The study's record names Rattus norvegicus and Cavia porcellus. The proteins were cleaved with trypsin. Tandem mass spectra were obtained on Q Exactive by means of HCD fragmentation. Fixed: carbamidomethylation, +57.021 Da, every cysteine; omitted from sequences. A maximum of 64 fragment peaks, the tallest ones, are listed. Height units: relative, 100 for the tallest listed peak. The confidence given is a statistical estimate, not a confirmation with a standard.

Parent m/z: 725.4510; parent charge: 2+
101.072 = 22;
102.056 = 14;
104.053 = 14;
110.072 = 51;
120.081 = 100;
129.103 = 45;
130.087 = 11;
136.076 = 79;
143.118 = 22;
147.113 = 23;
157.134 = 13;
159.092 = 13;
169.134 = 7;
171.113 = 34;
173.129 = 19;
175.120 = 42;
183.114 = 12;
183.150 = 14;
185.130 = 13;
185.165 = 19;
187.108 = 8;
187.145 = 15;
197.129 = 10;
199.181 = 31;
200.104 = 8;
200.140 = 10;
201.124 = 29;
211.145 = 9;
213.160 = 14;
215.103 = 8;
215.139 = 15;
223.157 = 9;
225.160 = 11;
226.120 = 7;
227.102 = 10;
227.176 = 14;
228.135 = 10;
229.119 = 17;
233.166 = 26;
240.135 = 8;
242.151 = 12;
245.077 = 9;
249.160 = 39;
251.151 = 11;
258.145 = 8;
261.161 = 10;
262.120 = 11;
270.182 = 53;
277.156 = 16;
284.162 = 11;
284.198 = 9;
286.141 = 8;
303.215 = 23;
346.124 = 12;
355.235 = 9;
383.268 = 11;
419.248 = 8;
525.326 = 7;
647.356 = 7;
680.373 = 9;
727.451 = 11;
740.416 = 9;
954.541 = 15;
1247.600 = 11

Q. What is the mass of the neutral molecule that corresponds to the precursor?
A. Take the m/z, subtract 1.00728, multiply what remains by 2, and you get 1448.887 Da.

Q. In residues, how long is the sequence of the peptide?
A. 13 residues in total.

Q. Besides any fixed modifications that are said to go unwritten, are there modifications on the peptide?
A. Negative.

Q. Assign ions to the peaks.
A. {"147.113": "y1+", "954.541": "y8+", "171.113": "b2+", "270.182": "b3+", "383.268": "b4+", "129.103": "y1-H2O+", "130.087": "y1-NH3+", "258.145": "y2-NH3+", "143.118": "a2+", "101.072": "imm Q", "110.072": "imm H"}

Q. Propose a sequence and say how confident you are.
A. GLVLITLSQHLQK 0.99

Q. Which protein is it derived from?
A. Albumin (ALB, Q6WDN9, Cavia porcellus), residues 45 to 57.

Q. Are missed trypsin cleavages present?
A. No missed cleavages.

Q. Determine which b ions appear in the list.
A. b2, b3 and b4.